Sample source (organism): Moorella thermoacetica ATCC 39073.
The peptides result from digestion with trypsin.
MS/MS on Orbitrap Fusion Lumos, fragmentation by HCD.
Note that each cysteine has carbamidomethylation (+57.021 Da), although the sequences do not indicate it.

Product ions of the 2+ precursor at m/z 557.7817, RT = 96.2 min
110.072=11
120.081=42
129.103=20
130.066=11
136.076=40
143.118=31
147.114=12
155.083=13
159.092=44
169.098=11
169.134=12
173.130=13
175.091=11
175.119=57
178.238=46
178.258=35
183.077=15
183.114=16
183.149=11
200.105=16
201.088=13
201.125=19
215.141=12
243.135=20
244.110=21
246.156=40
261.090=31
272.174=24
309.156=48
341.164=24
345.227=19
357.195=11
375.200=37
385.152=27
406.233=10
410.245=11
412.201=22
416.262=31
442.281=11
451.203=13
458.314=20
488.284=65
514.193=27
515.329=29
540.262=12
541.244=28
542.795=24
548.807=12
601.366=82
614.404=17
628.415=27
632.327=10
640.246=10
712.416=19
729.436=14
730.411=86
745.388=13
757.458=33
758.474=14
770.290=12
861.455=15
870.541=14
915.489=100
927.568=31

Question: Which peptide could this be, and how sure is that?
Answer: [Gln->pyro-Glu]-QAAMELLEAR
Posterior probability: 99%

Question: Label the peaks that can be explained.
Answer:
ion	m/z
y6	730.411
y5	601.366
y4	488.284
y1	175.119
y2	246.156
y3	375.200
b4	385.152
b5	514.193
b2	183.077
y7	861.455
a2	155.083

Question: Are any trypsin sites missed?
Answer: No, none.